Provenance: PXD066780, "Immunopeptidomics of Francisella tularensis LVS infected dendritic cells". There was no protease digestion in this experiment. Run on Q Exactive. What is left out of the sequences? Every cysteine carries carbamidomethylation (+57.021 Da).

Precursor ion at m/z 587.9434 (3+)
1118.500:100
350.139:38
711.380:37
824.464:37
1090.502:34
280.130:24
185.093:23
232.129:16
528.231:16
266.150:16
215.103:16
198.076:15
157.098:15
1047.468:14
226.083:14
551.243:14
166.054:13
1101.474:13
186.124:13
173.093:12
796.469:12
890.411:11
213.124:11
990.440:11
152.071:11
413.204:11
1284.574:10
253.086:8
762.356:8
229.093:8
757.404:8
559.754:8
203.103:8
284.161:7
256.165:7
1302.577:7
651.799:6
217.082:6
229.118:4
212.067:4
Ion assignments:
- 232.129: y2
- 229.093: b2
- 990.440: b9
- 1047.468: b10
- 1118.500: b11
- 559.754: b11^2
- 1302.577: b13
- 651.799: b13^2
- 215.103: y2-NH3
- 212.067: b2-NH3
- 1101.474: b11-NH3
- 551.243: b11-NH3^2
- 1284.574: b13-H2O
- 1090.502: a11
- 266.150: internal PSV-H2O
- 284.161: internal PSV
- 413.204: internal PSVE
Putative IDs:
#1 NNQDFRGSAGAPSVENV | good, 90%
Calculated mass: 1760.8078 Da | Share of listed intensity explained: 46% | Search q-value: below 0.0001 | Protein: Protein phosphatase 1A (Ppm1a, P49443) | Residues: 81-97 | Organism: Mus musculus | Measured neutral mass: 1760.808 Da